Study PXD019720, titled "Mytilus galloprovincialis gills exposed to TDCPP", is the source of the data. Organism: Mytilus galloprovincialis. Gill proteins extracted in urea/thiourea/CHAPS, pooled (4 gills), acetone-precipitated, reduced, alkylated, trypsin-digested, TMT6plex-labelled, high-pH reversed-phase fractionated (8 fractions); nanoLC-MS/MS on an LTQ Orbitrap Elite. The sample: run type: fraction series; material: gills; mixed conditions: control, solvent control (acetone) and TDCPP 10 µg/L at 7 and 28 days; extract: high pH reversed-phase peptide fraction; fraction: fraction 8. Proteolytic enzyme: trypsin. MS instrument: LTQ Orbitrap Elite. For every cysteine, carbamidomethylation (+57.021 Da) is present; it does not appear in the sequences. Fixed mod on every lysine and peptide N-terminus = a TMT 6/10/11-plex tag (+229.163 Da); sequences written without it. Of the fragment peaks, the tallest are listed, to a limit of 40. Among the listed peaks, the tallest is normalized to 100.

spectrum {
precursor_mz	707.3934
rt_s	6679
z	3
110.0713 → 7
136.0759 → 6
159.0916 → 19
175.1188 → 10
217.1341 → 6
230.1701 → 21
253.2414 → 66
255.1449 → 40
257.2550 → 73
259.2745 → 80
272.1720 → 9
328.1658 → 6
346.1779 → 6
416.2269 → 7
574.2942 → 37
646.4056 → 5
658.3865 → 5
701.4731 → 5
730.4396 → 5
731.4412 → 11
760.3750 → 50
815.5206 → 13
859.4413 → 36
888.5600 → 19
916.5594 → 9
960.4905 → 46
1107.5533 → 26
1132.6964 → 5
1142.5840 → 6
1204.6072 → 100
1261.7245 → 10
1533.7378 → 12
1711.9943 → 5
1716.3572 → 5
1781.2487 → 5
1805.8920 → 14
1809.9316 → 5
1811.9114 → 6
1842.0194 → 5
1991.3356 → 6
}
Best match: KNNTPFTVWGTGSPR, firm, 99%
Mods: only the fixed ones
Cleavages seen: 12 of 14
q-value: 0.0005
Order not fixed by the main ion series: G10-T11, G12-S13
Matched peaks: immonium W at 159.0916, y1 at 175.1188, cleaved tag at 230.1701, y2-NH3 at 255.1449, y2 at 272.1720, internal TPF-H2O at 328.1658, internal TPF at 346.1779, y4 at 416.2269, y6 at 574.2942, b2 at 701.4731, y7 at 760.3750, b3 at 815.5206, y8 at 859.4413, a4 at 888.5600, b4 at 916.5594, y9 at 960.4905, y10 at 1107.5533, y11 at 1204.6072, b7 at 1261.7245, y14 at 1533.7378